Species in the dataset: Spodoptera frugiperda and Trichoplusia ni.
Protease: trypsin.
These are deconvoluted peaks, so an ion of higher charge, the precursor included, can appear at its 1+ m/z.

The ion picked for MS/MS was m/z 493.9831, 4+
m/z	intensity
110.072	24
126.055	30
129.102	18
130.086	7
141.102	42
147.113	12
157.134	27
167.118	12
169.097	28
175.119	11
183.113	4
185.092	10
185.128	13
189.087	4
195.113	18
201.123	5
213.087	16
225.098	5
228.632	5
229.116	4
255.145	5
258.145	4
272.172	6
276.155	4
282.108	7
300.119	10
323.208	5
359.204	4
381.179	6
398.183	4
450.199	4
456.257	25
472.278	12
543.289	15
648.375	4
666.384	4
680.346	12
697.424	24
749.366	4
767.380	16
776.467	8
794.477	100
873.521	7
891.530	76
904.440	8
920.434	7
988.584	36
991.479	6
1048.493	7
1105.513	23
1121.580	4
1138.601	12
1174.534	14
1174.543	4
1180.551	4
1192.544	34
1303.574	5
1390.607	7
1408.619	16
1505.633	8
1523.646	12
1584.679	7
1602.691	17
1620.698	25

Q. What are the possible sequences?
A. LAPAPDSESGGSHSHSPSPR [0.99]

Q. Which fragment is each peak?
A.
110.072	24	immonium H
126.055	30	n/a
129.102	18	n/a
130.086	7	n/a
141.102	42	n/a
147.113	12	n/a
157.134	27	a2
167.118	12	b2-H2O
169.097	28	n/a
175.119	11	y1
183.113	4	n/a
185.092	10	n/a
185.128	13	b2
189.087	4	n/a
195.113	18	n/a
201.123	5	n/a
213.087	16	n/a
225.098	5	n/a
228.632	5	y4²⁺
229.116	4	n/a
255.145	5	y2-NH3
258.145	4	n/a
272.172	6	y2
276.155	4	n/a
282.108	7	int. PDS-H2O
300.119	10	int. PDS
323.208	5	n/a
359.204	4	y3
381.179	6	int. PAPD
398.183	4	y12³⁺
450.199	4	n/a
456.257	25	y4
472.278	12	n/a
543.289	15	y5
648.375	4	n/a
666.384	4	n/a
680.346	12	y6
697.424	24	n/a
749.366	4	y7-H2O
767.380	16	y7
776.467	8	n/a
794.477	100	n/a
873.521	7	n/a
891.530	76	n/a
904.440	8	y8
920.434	7	n/a
988.584	36	n/a
991.479	6	y9
1048.493	7	y10
1105.513	23	y11
1121.580	4	n/a
1138.601	12	n/a
1174.534	14	y12-H2O
1174.543	4	n/a
1180.551	4	n/a
1192.544	34	y12
1303.574	5	y13-H2O
1390.607	7	y14-H2O
1408.619	16	y14
1505.633	8	y15-H2O
1523.646	12	y15
1584.679	7	n/a
1602.691	17	y16-H2O
1620.698	25	y16

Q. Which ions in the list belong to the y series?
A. y1, y2, y3, y4, y5, y6, y7, y8, y9, y10, y11, y12, y14, y15 and y16.